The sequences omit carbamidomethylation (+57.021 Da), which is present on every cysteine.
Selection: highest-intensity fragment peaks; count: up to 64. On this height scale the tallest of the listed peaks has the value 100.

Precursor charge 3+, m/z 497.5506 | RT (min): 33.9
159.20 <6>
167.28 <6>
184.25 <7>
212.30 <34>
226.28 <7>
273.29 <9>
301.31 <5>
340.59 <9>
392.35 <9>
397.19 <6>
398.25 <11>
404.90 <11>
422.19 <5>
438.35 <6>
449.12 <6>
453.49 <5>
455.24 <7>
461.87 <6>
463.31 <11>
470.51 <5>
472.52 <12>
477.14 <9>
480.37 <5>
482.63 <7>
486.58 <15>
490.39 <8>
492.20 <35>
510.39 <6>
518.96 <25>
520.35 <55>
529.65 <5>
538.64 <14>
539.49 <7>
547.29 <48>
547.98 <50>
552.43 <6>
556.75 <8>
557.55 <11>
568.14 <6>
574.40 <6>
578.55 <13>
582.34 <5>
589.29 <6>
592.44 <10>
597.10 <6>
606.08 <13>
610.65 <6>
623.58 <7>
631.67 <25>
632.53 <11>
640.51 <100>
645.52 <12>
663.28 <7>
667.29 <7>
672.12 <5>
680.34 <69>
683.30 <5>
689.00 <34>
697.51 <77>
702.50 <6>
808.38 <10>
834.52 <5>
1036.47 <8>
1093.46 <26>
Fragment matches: 159.20 W immonium | 184.25 a2 | 212.30 b2 | 392.35 y3 | 398.25 b3 | 404.90 y7^2+ | 455.24 b4 | 461.87 y8^2+ | 463.31 y4 | 486.58 b9^2+ | 490.39 y9^2+ | 518.96 y10^2+ | 520.35 y5 | 547.29 y11^2+ | 640.51 y12^2+ | 663.28 y6-NH3 | 680.34 y6 | 683.30 b7 | 697.51 y13^2+ | 808.38 y7 | 1036.47 y10 | 1093.46 y11
Candidate: PNWGGGNKCGACGR - very strong, 99%
Modifications: only the fixed ones; Matched intensity: 57%; Cleavages seen: 11 of 13; Protein match: Cysteine and glycine-rich protein 2 (CSRP2, A0A6J0UGQ3); Protein positions: 2-15; Species: Pogona vitticeps; Neutral mass: 1489.630 Da

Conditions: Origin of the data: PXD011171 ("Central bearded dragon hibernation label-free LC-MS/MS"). The origin of the sample is Pogona vitticeps. Digestion was done with trypsin. Measured on Orbitrap Fusion Lumos. MS2 resolution: low (0.5 m/z tolerance).